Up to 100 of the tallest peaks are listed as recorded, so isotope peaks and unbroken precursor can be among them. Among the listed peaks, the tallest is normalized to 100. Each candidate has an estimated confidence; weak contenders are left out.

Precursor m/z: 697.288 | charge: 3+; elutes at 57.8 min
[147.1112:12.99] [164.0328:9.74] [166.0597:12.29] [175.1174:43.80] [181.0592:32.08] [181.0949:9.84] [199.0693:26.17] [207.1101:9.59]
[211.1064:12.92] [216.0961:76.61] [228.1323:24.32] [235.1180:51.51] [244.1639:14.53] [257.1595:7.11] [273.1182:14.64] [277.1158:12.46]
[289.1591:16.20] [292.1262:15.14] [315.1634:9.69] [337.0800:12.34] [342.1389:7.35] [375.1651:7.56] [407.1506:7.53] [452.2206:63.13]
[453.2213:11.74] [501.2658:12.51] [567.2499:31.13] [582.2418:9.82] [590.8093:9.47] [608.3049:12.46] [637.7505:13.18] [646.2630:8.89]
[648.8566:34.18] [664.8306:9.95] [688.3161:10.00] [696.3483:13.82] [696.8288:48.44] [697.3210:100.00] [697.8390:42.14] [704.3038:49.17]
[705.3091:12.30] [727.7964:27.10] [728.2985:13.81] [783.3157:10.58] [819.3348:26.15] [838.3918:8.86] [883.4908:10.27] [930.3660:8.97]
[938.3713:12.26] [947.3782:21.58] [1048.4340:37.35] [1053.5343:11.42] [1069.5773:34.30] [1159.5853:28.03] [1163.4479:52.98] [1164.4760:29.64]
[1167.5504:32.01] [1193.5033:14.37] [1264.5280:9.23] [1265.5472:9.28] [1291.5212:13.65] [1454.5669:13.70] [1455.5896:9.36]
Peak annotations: y1 +R 175.12 | y3 +GG 289.16 | y4 +Y 452.22 | y5 +D 567.25 | y6 +H 704.30 | y7 +D 819.33 | y8 +Q 947.38 | y9 +T 1048.43 | y10 +D 1163.45 | y10++ 582.24 | y11 +Q 1291.52 | y11++ 646.26 | y12 +Y 1454.57 | y12++ 727.80 | b2 +SQ 216.10 | b3 +G 273.12 | y8-NH3 930.37 | y11-NH3++ 637.75 | y13-H2O++ 783.32 | b2-NH3 199.07 | b4-H2O 342.14 | internal FE 277.12 | internal YQ 292.13 | internal YQD 407.15 | y4 iso1 453.22 | y6 iso1 705.31 | y12++ iso1 728.30
Call: SQGSFEYQDTQDHDYGGR
Certainty: 0.99
Mods: none
Formula: C87H120N26O35
Bonds covered: 13 of 17
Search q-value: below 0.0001
Protein: Protein bassoon (Bsn, O88737)
Protein positions: 1233-1250
Precursor neutral mass: 2088.842 Da
Residues the ladder does not order: S1-Q2, S4-E6

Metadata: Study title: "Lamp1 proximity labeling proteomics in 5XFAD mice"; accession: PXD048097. Sample origin: Mus musculus. Sample details: treatment: proximity labeling with Lamp1 bait. The digestion used trypsin. Fragmentation by HCD; spectra measured on Q Exactive.